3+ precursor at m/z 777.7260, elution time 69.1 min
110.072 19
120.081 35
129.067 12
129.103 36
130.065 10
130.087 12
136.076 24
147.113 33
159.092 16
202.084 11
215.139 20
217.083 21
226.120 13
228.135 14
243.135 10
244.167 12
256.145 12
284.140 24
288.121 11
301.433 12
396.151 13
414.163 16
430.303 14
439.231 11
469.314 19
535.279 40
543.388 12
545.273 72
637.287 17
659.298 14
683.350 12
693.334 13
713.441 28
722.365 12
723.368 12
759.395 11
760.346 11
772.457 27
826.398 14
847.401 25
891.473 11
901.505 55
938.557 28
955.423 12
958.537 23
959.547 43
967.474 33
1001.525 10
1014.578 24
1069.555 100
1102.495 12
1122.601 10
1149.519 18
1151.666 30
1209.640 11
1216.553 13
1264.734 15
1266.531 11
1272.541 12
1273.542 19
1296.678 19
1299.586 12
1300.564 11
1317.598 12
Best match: VFTHPQYNS(fo)NTIENDIALVK
Chance of being right: 0.20
Also possible: (fo)-VFTHPQYNSNTIENDIALVK - 0.10
Too few site-determining ions to place the modification firmly.
Peak assignments, assuming the first: 901.505 is y8 | 129.103 is y1-H2O | 120.081 is F immonium | 147.113 is y1 | 772.457 is y7 | 136.076 is Y immonium | 1014.578 is y9 | 110.072 is H immonium | 430.303 is y4 | 659.298 is b11^2+ | 693.334 is b6-NH3 | 1317.598 is b11 | 543.388 is y5 | 1299.586 is b11-H2O | 1102.495 is b9 | 130.087 is y1-NH3 | 1300.564 is b11-NH3

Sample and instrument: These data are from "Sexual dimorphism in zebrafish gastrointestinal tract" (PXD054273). Sample origin: Danio rerio. Experimental condition: material: gastrointestinal tract. Enzymatic digestion was performed using trypsin. The mass spectrometer used was Q Exactive HF, with HCD as the fragmentation method.